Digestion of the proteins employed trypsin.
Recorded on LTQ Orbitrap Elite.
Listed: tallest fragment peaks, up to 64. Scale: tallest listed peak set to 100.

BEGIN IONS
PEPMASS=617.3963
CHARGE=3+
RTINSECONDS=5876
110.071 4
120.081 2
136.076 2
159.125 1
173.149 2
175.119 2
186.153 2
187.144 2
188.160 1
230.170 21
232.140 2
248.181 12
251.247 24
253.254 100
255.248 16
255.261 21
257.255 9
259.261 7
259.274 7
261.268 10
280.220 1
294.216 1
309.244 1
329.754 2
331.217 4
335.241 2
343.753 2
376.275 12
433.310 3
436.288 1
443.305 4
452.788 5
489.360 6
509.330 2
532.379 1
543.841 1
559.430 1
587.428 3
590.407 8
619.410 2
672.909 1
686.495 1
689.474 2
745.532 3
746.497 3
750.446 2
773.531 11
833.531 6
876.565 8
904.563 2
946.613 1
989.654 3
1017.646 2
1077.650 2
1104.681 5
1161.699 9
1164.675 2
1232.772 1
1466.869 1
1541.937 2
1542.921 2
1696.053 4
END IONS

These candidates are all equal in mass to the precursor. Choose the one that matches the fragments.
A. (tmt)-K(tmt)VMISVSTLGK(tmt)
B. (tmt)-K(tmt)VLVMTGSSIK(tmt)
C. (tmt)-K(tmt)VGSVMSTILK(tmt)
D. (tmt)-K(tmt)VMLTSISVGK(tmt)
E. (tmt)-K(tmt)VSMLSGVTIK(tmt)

E
Match counts for b and y ions: 9 for A, 7 for B, 7 for C, 6 for D and 20 for E.

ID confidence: 99%
What each peak is: [(230.170, "whole tag"), (294.216, "b1^2"), (335.241, "b2-NH3^2"), (343.753, "b2^2"), (376.275, "y1"), (452.788, "b4^2"), (489.360, "y2"), (509.330, "b5^2"), (543.841, "b6-H2O^2"), (559.430, "a1"), (587.428, "b1"), (590.407, "y3"), (672.909, "b9-NH3^2"), (686.495, "b2"), (689.474, "y4"), (745.532, "a3"), (746.497, "y5"), (773.531, "b3"), (833.531, "y6"), (904.563, "b4"), (946.613, "y7"), (989.654, "a5"), (1017.646, "b5"), (1077.650, "y8"), (1104.681, "b6"), (1161.699, "b7"), (1164.675, "y9")]